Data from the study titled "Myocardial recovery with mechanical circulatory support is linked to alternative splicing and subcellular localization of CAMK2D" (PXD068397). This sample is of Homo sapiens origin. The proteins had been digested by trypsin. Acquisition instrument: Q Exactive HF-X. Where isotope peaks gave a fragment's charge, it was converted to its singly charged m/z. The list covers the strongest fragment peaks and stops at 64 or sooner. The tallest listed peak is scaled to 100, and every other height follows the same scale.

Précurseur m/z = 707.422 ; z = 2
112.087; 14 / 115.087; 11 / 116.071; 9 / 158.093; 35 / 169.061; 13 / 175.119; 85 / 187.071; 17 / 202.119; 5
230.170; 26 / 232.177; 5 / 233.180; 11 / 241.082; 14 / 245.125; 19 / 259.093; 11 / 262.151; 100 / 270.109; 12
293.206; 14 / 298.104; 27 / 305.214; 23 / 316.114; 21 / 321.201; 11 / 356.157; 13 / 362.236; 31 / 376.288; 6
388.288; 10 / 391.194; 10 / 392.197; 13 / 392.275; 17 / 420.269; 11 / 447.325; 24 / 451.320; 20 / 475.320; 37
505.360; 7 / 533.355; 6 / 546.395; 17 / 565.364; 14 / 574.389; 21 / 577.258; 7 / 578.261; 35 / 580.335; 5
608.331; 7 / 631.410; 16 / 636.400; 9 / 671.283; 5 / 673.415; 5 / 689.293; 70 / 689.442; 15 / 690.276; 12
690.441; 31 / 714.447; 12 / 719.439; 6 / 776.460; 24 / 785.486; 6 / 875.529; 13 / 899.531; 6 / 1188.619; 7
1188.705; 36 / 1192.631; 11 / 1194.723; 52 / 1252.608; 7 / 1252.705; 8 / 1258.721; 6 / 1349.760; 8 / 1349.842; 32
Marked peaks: {"b2": 475.32, "b1": 362.24, "a2": 447.33, "y5-CH4SO": 776.46, "cleaved tag": 305.21, "b3": 574.39, "y1": 451.32, "a3": 546.40, "b4": 631.41, "y2": 565.36, "y6-CH4SO": 875.53, "b5-CH4SO": 714.45, "y3": 636.40, "b7-CH4SO": 899.53, "b6-CH4SO": 785.49, "y4-CH4SO": 719.44}
Top candidate: [+304.2071]-GIVGM[+15.9949]ANK[+304.2071]
Chance of being right: 95%
Close rivals: none close
Elemental formula: C49[13C]14H110N12[15N]4O17S | Theoretical neutral mass: 1412.8307 Da | Matched intensity: 23% | Cleavages seen: 7 of 7 | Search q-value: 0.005 | From protein: Cold shock domain-containing protein E1 (CSDE1, O75534) | Stretches of unproven order: none